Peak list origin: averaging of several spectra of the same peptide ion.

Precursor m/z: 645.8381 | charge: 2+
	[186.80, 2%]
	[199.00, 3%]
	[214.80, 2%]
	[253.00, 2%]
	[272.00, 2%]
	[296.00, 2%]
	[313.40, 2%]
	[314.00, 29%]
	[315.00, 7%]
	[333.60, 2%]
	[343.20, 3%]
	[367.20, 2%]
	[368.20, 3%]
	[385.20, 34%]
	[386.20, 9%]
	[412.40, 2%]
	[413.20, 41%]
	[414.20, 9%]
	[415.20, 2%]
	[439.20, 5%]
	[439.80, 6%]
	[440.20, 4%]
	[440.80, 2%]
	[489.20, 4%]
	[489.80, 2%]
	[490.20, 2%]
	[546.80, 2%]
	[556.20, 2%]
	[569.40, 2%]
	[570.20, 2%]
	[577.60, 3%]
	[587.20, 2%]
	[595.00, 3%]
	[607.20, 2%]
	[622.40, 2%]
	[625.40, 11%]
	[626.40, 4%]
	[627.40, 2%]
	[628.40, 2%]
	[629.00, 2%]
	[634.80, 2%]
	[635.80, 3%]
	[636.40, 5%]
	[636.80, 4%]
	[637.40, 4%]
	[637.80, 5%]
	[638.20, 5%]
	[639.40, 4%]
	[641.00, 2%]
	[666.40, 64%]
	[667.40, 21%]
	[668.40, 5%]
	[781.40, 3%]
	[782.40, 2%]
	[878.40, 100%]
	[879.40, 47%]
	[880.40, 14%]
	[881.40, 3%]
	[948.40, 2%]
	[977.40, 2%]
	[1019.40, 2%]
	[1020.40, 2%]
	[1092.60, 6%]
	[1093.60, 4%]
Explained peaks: 343.20 [y3 +APR], 569.40 [y5 +PE], 666.40 [y6 +P], 781.40 [y7 +D], 878.40 [y8 +P], 439.80 [y8 2+], 977.40 [y9 +V], 1092.60 [y10 +D], 546.80 [y10 2+], 199.00 [b2 +VV], 314.00 [b3 +D], 413.20 [b4 +V], 625.40 [b6 +PD], 1019.40 [b10], 607.20 [b6-H2O], 385.20 [a4], 636.80 [precursor-H2O 2+], 414.20 [b4 13C], 626.40 [b6 13C], 667.40 [y6 13C], 879.40 [y8 13C], 1020.40 [b10 13C], 1093.60 [y10 13C]
Ranked matches:
#1 VVDVPDPPEAPR, probability 99%
Backbone bonds with an ion: 8 of 11; Order not shown by the fragments: P8-E9, P11-R12

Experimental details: The material is from Danio rerio. Fragmentation method: CID. Fragment masses are of low resolution, good to about 0.5 m/z.